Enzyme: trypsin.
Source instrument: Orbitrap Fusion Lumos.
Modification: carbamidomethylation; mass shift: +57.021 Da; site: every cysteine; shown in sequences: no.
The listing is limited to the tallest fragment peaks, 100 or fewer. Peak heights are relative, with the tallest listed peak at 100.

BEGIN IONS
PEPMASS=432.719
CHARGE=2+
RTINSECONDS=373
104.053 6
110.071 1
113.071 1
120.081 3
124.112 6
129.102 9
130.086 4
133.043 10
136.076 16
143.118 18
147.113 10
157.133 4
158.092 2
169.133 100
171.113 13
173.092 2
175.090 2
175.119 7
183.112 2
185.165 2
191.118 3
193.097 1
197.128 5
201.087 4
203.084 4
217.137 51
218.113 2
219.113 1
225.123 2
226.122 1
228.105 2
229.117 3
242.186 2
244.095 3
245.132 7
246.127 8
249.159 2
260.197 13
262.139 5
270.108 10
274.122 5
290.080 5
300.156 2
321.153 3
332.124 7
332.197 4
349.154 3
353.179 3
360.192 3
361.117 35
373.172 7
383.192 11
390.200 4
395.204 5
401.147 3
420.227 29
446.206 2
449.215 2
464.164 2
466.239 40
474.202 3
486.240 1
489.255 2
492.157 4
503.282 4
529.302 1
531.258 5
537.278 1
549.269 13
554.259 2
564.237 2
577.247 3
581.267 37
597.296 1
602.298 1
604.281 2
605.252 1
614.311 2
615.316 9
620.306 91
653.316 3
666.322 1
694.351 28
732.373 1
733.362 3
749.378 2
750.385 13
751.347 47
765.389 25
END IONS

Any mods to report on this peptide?
No, none.

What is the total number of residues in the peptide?
It has 7 residues.

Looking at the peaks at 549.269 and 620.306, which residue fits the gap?
Observed 71.037, residue mass 71.037, matched to alanine (A).

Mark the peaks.
147.113 is y1, 260.197 is y2, 420.227 is y3, 549.269 is y4, 620.306 is y5, 751.347 is y6, 245.132 is b2, 129.102 is y1-H2O, 130.086 is y1-NH3, 242.186 is y2-H2O, 531.258 is y4-H2O, 602.298 is y5-H2O, 217.137 is a2, 361.117 is internal AEC, 474.202 is internal AECL, 492.157 is internal MAEC, 104.053 is imm. M, 133.043 is imm. C(cam)

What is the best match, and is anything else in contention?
{"LMAECLK": "99%"}

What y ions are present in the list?
y1, y2, y3, y4, y5 and y6.

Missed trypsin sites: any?
No site was missed.